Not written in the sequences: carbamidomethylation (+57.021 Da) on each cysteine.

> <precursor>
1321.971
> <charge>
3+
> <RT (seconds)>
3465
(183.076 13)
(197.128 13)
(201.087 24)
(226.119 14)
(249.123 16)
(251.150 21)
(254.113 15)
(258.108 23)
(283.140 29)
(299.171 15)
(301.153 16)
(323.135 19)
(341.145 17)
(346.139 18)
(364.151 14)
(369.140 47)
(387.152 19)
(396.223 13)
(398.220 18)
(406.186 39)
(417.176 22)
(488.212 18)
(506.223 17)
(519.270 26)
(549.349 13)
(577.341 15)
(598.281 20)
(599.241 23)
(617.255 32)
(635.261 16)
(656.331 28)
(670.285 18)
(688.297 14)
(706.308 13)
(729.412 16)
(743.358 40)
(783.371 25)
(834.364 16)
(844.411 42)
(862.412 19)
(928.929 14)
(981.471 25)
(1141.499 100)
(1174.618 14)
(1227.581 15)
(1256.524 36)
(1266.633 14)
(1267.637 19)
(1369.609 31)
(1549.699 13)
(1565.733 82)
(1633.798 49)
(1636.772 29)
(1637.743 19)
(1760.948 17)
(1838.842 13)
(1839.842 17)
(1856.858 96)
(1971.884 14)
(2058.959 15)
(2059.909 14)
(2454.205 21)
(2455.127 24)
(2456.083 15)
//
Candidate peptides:
1. EAADFTAQVIVLNHPGQISN(+0.98)GYAPVLDCHTSHIACR with an M+1 precursor | fairly high, 90%
Calculated monoisotopic mass: 3961.8840 Da | Explained intensity: 70% | Bonds covered: 19 of 35 | Measured neutral mass: 3962.891 Da (M+1 peak)
Annotation:
mz,ion
406.186,y3
519.270,y4
656.331,y5
743.358,y6
844.411,y7
981.471,y8
1141.499,y9
1256.524,y10
1369.609,y11
1565.733,y13
783.371,y13^2
1636.772,y14
1856.858,y16
928.929,y16^2
1971.884,y17
1227.581,y22^2
201.087,b2
387.152,b4
635.261,b6
706.308,b7
834.364,b8
1838.842,y16-H2O
1839.842,y16-NH3
183.076,b2-H2O
254.113,b3-H2O
369.140,b4-H2O
617.255,b6-H2O
688.297,b7-H2O
197.128,int(PV)
249.123,int(FT)
251.150,int(HI)
258.108,int(AAD)
283.140,int(PGQ)
299.171,int(AQV)
301.153,int(TAQ)
346.139,int(DFT-H2O)
364.151,int(DFT)
396.223,int(PGQI)
598.281,int(PGQISN(+0.98))

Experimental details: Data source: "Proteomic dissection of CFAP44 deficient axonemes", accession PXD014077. In terms of species, the sample is from Leishmania mexicana MHOM/GT/2001/U1103. Proteolytic enzyme: trypsin. Recorded with HCD fragmentation (instrument: Q Exactive).